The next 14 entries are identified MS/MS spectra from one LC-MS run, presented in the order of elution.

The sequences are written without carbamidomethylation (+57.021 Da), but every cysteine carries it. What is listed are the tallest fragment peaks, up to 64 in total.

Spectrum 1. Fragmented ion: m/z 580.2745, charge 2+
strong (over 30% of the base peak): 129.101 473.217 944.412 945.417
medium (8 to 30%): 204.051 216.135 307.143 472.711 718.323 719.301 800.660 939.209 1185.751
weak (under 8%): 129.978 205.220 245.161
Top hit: KSPEANPECK 90%
Modifications: only the fixed ones
Molecular formula: C47H78N14O18S
Backbone bonds with an ion: 3 of 9
Taxon: Drosophila melanogaster
Measured neutral mass: 1158.534 Da
Order taken from the database: K1-S2, P3-E4, A5-E8, C9-K10
What each peak is: y(1)-H2O 129.101 | b(2) 216.135 | y(2) 307.143 | y(8)++ 472.711 | y(6) 718.323 | y(8) 944.412

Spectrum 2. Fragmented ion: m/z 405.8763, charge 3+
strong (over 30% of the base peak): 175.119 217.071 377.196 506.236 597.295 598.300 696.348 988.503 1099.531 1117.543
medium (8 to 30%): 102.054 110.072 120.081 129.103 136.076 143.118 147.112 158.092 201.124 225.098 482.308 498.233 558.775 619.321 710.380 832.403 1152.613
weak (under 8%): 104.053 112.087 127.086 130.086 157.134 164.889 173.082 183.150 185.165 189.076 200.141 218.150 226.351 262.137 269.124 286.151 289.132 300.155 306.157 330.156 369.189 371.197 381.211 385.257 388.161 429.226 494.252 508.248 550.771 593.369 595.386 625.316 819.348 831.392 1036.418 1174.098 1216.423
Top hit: VERPDLEAMR 99%
Modifications: none
Molecular formula: C50H86N16O17S
Backbone bonds with an ion: 8 of 9
Taxon: Drosophila melanogaster
Measured neutral mass: 1214.607 Da
Order taken from the database: P4-D5
What each peak is: imm(E) 102.054 | imm(M) 104.053 | imm(R-NH3) 112.087 | y(1)-NH3 158.092 | y(1) 175.119 | a(2) 201.124 | y(2)-NH3 289.132 | y(2) 306.157 | int. RPD 369.189 | y(3) 377.196 | y(8)++ 494.252 | y(4) 506.236 | y(9)++ 558.775 | b(5) 597.295 | y(5) 619.321 | b(6) 710.380 | y(7) 831.392

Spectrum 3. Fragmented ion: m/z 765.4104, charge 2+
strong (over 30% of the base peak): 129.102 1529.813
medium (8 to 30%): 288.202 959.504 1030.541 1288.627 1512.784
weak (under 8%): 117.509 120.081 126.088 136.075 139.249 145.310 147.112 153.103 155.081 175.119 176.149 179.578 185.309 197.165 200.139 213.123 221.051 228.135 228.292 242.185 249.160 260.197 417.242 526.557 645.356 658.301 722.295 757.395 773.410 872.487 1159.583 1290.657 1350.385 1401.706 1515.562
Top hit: KIEEASVQIDELR 99%
Modifications: none
Molecular formula: C65H112N18O24
Backbone bonds with an ion: 11 of 12
Measured neutral mass: 1528.806 Da
Order taken from the database: I9-D10
What each peak is: y(1) 175.119 | b(2) 242.185 | y(2) 288.202 | y(3) 417.242 | y(5) 645.356 | b(7) 757.395 | y(6) 773.410 | y(7) 872.487 | y(8) 959.504 | y(9) 1030.541 | y(10) 1159.583 | y(11) 1288.627 | y(12) 1401.706 | parent 1529.813

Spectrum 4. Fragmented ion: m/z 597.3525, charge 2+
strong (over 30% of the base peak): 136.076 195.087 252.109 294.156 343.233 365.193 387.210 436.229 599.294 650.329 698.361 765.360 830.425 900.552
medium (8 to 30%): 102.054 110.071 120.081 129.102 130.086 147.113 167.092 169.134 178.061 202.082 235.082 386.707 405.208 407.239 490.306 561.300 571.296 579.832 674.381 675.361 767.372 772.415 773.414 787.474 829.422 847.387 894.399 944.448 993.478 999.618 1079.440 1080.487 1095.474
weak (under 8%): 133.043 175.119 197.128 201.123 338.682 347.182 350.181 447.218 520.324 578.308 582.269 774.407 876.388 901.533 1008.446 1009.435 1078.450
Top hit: GHVLLIGVGGSGK 99%
Modifications: none
Molecular formula: C53H92N16O15
Backbone bonds with an ion: 7 of 12
Measured neutral mass: 1192.690 Da
Order taken from the database: G1-H2, G7-V8, G9-G12
What each peak is: imm(H) 110.071 | y(1)-H2O 129.102 | y(1)-NH3 130.086 | y(1) 147.113 | a(2) 167.092 | b(2) 195.087 | int. GGS 202.082 | b(3) 294.156 | y(5) 405.208 | b(4) 407.239 | b(5) 520.324 | y(7) 561.300 | y(8) 674.381 | y(9) 787.474 | y(10) 900.552 | y(11) 999.618
Looks chimeric with: NHIAYVSNENCFPVK (3+), giving b(2) 252.109 | y(3) 343.233 | b(3) 365.193 | b(4) 436.229 | b(5) 599.294 | y(5) 650.329 | b(6) 698.361

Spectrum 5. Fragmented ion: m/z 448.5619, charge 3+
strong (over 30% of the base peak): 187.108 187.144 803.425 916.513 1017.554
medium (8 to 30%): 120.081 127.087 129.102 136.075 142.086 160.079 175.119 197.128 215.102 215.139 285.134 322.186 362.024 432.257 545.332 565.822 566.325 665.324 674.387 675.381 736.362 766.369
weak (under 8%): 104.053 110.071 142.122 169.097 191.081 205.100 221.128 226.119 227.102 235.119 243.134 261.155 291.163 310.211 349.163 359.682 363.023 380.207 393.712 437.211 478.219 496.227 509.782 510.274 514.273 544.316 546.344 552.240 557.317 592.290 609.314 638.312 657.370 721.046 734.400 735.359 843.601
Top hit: NPHFLPETFNK 90%
Modifications: none
Molecular formula: C63H90N16O17
Backbone bonds with an ion: 5 of 10
Taxon: Drosophila melanogaster
Measured neutral mass: 1342.664 Da
Order taken from the database: N1-H3, E7-F9, N10-K11
What each peak is: imm(H) 110.071 | imm(F) 120.081 | y(1)-H2O 129.102 | y(2) 261.155 | b(3) 349.163 | b(4)-H2O 478.219 | b(4) 496.227 | b(5)-NH3 592.290 | b(5) 609.314 | y(5) 638.312 | y(6) 735.359
Looks chimeric with: DVLTLEELKER (3+), giving y(1) 175.119 | b(2) 215.102 | y(3) 432.257 | y(6) 803.425 | y(7) 916.513 | y(8) 1017.554

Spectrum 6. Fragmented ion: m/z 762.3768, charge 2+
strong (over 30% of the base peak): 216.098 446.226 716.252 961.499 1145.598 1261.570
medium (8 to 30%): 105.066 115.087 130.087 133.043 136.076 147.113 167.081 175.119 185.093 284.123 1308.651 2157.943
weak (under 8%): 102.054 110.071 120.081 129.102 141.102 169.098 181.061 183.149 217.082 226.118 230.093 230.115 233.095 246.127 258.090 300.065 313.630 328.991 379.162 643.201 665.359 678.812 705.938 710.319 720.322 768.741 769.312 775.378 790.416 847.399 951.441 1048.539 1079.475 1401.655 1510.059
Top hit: SQYPSPQAVLYDR 99%
Modifications: none
Molecular formula: C68H102N18O22
Backbone bonds with an ion: 6 of 12
Measured neutral mass: 1522.739 Da
Order taken from the database: S1-Q2, P6-A8, V9-D12
What each peak is: imm(Y) 136.076 | int. PS-H2O 167.081 | y(1) 175.119 | int. PS 185.093 | b(2) 216.098 | int. PQ 226.118 | b(3) 379.162 | y(5) 665.359 | y(8) 961.499 | y(9) 1048.539 | y(10) 1145.598 | y(11) 1308.651

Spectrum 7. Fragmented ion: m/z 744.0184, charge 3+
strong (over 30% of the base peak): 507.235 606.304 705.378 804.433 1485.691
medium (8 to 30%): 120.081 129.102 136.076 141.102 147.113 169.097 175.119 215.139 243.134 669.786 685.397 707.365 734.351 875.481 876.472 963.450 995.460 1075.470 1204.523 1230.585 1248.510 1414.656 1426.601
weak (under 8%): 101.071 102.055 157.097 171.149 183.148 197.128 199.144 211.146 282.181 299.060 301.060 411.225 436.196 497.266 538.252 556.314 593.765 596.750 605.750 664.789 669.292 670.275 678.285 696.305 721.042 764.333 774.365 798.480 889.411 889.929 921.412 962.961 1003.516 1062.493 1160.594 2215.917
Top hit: ELFNM(ox)RGDM(ox)TGAAVVVATCR 90%
Modifications: oxidation on M5 and oxidation on M9
Molecular formula: C91H152N28O31S3
Backbone bonds with an ion: 9 of 19
Taxon: Drosophila melanogaster
Measured neutral mass: 2229.033 Da
Order taken from the database: E1-L2, F3-T10, G11-A12, T18-C19
What each peak is: a(1) 102.055 | imm(F) 120.081 | int. VV-CO 171.149 | y(1) 175.119 | int. VV 199.144 | a(2) 215.139 | b(2) 243.134 | y(3) 436.196 | y(4) 507.235 | b(10)-NH3++ 605.750 | y(5) 606.304 | b(12)-H2O++ 669.292 | b(12)-NH3++ 669.786 | b(12)++ 678.285 | y(6) 705.378 | y(7) 804.433 | y(8) 875.481 | b(17)-NH3++ 889.411 | y(10) 1003.516 | b(13) 1426.601
Looks chimeric with: APIEWDVHDEFK (2+), giving y(1) 147.113 | b(2) 169.097 | b(3) 282.181 | b(4) 411.225 | y(4) 538.252 | y(9) 1204.523 | y(11) 1414.656

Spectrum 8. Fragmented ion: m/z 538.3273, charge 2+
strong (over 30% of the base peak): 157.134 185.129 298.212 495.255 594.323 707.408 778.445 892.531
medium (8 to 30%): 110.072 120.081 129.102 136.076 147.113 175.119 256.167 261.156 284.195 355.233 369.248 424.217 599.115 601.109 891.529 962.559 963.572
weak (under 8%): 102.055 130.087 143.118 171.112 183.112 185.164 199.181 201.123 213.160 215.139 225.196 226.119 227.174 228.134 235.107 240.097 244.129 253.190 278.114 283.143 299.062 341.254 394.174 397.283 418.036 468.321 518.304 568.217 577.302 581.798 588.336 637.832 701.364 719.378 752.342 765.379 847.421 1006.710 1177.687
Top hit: IALALVAYNK 99%
Modifications: none
Molecular formula: C51H86N12O13
Backbone bonds with an ion: 9 of 9
Measured neutral mass: 1074.640 Da
Order taken from the database: none
What each peak is: y(1)-H2O 129.102 | y(1)-NH3 130.087 | imm(Y) 136.076 | int. VA-CO 143.118 | y(1) 147.113 | a(2) 157.134 | int. VA 171.112 | b(2) 185.129 | int. LV-CO 185.164 | int. LV 213.160 | int. AY 235.107 | y(2)-NH3 244.129 | int. ALA 256.167 | y(2) 261.156 | int. YN 278.114 | int. ALV 284.195 | b(3) 298.212 | a(4) 341.254 | int. ALVA 355.233 | b(4) 369.248 | int. LALV 397.283 | y(3) 424.217 | y(4) 495.255 | y(5)-NH3 577.302 | y(5) 594.323 | y(6) 707.408 | y(7) 778.445 | y(8) 891.529 | y(9) 962.559

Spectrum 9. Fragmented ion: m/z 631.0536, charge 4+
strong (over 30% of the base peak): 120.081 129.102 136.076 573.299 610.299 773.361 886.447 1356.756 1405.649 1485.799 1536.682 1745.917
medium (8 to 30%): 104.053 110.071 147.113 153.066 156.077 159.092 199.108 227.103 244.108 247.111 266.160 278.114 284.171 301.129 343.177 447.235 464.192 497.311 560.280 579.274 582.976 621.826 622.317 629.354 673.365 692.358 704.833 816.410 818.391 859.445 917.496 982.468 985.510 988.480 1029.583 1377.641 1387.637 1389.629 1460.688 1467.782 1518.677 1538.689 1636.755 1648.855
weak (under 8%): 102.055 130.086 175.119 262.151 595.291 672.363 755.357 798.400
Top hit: KVETDKDPEFSEMVLYYYHK 99%
Modifications: none
Molecular formula: C116H169N25O36S
Backbone bonds with an ion: 10 of 19
Taxon: Drosophila melanogaster
Measured neutral mass: 2520.185 Da
Order taken from the database: K1-D7, P8-F10, S11-E12
What each peak is: imm(E) 102.055 | imm(M) 104.053 | imm(H) 110.071 | imm(F) 120.081 | y(1)-H2O 129.102 | y(1)-NH3 130.086 | imm(Y) 136.076 | y(1) 147.113 | int. PE-CO 199.108 | int. PE 227.103 | y(2)-H2O 266.160 | y(2) 284.171 | int. YH 301.129 | y(3) 447.235 | int. YYH 464.192 | b(10)++ 595.291 | y(4) 610.299 | y(5) 773.361 | b(7)-H2O 798.400 | b(7) 816.410 | y(6) 886.447 | y(7) 985.510 | b(12)-H2O 1387.637 | b(12) 1405.649 | b(13)-H2O 1518.677 | b(13) 1536.682

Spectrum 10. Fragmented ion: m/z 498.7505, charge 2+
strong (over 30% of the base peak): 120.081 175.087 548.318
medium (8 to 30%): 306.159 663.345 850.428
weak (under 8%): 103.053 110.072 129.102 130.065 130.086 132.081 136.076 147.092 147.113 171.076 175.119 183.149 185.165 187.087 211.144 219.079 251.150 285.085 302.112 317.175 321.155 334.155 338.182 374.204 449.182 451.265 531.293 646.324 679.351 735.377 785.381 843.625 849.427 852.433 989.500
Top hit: FWDPLYR 99%
Modifications: none
Molecular formula: C50H65N11O11
Backbone bonds with an ion: 6 of 6
Taxon: Drosophila melanogaster
Measured neutral mass: 995.486 Da
Order taken from the database: none
What each peak is: imm(F) 120.081 | imm(Y) 136.076 | y(1) 175.119 | int. PL-CO 183.149 | int. PL 211.144 | int. WD 302.112 | a(2) 306.159 | y(2)-NH3 321.155 | b(2) 334.155 | y(2) 338.182 | int. PLY 374.204 | b(3) 449.182 | y(3) 451.265 | y(4)-NH3 531.293 | y(4) 548.318 | y(5)-NH3 646.324 | y(5) 663.345 | y(6) 849.427

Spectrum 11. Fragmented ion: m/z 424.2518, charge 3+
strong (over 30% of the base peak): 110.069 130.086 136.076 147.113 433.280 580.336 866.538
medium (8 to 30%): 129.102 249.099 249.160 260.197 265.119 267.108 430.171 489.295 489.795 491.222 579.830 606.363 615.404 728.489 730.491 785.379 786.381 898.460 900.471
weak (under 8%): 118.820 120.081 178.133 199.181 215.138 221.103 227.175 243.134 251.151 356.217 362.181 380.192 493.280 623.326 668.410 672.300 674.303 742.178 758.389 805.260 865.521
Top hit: LYEHLEILLK 99%
Modifications: none
Molecular formula: C61H99N13O16
Backbone bonds with an ion: 7 of 9
Taxon: Drosophila melanogaster
Measured neutral mass: 1269.734 Da
Order taken from the database: L1-E3
What each peak is: imm(H) 110.069 | y(1)-H2O 129.102 | y(1)-NH3 130.086 | imm(Y) 136.076 | y(1) 147.113 | int. IL-CO 199.181 | int. LE-CO 215.138 | int. IL 227.175 | int. LE 243.134 | int. EH-H2O 249.099 | a(2) 249.160 | int. HL 251.151 | y(2) 260.197 | int. EH 267.108 | int. LEI 356.217 | int. EHL-H2O 362.181 | int. EHL 380.192 | int. YEH 430.171 | y(7)++ 433.280 | y(5) 615.404 | y(6) 728.489 | b(6) 785.379 | b(7) 898.460

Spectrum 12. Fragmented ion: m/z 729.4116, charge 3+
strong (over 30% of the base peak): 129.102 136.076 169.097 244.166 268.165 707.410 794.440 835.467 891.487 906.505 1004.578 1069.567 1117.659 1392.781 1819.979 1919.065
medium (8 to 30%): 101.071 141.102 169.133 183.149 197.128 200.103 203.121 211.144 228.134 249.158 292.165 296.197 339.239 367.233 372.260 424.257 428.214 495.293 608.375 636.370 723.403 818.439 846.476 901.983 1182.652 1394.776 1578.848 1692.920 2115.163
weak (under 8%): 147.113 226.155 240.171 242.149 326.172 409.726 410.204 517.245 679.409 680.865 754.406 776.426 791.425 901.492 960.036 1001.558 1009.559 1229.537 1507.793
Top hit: APVVQLADPLLYAQATYKPK 99%
Modifications: none
Molecular formula: C103H164N24O28
Backbone bonds with an ion: 18 of 19
Taxon: Drosophila melanogaster
Measured neutral mass: 2185.213 Da
Order taken from the database: T16-Y17
What each peak is: imm(Q) 101.071 | y(1)-H2O 129.102 | imm(Y) 136.076 | a(2) 141.102 | y(1) 147.113 | b(2) 169.097 | int. PV-CO 169.133 | int. PL-CO 183.149 | int. PV 197.128 | int. AQ 200.103 | int. PL 211.144 | y(2)-H2O 226.155 | int. VQ 228.134 | a(3) 240.171 | int. QL 242.149 | y(2) 244.166 | b(3) 268.165 | int. YK 292.165 | int. PVV 296.197 | int. DPL 326.172 | a(4) 339.239 | b(4) 367.233 | y(3) 372.260 | y(7)-NH3++ 409.726 | int. PVVQ 424.257 | int. QLAD 428.214 | b(5) 495.293 | b(6) 608.375 | y(5) 636.370 | b(7) 679.409 | y(6) 707.410 | parent-H2O+++ 723.403 | y(13)++ 754.406 | b(8)-H2O 776.426 | b(8) 794.440 | y(7)-NH3 818.439 | y(7) 835.467 | y(15)++ 846.476 | b(9) 891.487 | y(16)-H2O++ 901.492 | y(16)-NH3++ 901.983 | y(8) 906.505 | y(17)++ 960.036 | b(10) 1004.578 | y(18)++ 1009.559 | y(9) 1069.567 | b(11) 1117.659 | y(10) 1182.652 | y(12) 1392.781 | y(13) 1507.793 | y(14) 1578.848 | y(16) 1819.979 | y(17) 1919.065 | y(19) 2115.163

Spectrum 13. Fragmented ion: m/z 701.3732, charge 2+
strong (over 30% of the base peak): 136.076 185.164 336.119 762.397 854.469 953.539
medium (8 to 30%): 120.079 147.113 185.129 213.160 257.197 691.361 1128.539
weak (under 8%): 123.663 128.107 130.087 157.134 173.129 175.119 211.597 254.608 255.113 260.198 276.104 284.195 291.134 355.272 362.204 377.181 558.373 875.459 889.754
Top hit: DGYLVNYVAFLK 90%
Modifications: none
Molecular formula: C68H100N14O18
Backbone bonds with an ion: 5 of 11
Taxon: Drosophila melanogaster
Measured neutral mass: 1400.732 Da
Order taken from the database: D1-Y3, N6-F10
What each peak is: imm(F) 120.079 | y(1)-NH3 130.087 | imm(Y) 136.076 | y(1) 147.113 | int. LV-CO 185.164 | int. LV 213.160 | y(2) 260.198 | b(3) 336.119 | y(6)-NH3++ 362.204 | int. VNY 377.181 | y(7) 854.469 | y(8) 953.539

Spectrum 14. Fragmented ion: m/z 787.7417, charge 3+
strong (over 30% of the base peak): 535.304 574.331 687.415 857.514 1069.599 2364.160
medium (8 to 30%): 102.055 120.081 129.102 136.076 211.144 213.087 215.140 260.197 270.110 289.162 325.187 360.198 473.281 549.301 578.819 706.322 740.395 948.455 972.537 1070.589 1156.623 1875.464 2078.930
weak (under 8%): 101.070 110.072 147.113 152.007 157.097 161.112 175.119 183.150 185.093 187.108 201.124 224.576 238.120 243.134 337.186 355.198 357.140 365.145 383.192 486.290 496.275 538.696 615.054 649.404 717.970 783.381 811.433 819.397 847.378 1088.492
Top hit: GTPINSYMIEVSPDGLITLAGGR 90%
Modifications: none
Molecular formula: C103H169N27O34S
Backbone bonds with an ion: 9 of 22
Taxon: Drosophila melanogaster
Measured neutral mass: 2360.203 Da
Order taken from the database: G1-V11, P13-D14, G15-L16
What each peak is: imm(E) 102.055 | imm(Y) 136.076 | int. SP-CO 157.097 | y(1) 175.119 | int. PI-CO 183.150 | int. SP 185.093 | int. VS 187.108 | int. PI 211.144 | int. PD 213.087 | int. IT 215.140 | b(3)-H2O 238.120 | int. IE 243.134 | int. PDG 270.110 | y(3) 289.162 | int. PIN 325.187 | int. SPDG 357.140 | y(4) 360.198 | int. NSY 365.145 | int. PDGL 383.192 | y(5) 473.281 | int. PDGLI 496.275 | y(11)++ 535.304 | y(6) 574.331 | y(12)++ 578.819 | y(7) 687.415 | int. PINSYM 706.322 | y(9) 857.514 | y(11) 1069.599 | y(12) 1156.623

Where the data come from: Taxon: Drosophila melanogaster. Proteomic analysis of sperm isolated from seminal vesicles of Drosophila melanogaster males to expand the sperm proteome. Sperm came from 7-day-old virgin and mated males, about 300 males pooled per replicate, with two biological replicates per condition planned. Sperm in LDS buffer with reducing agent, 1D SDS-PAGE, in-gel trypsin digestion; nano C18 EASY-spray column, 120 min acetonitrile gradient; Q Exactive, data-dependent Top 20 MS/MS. The sample: strain: w1118; material: sperm from seminal vesicles; time: 7 days old; medium: cornmeal medium. Digestion was done with trypsin. The measurements were made on Q Exactive.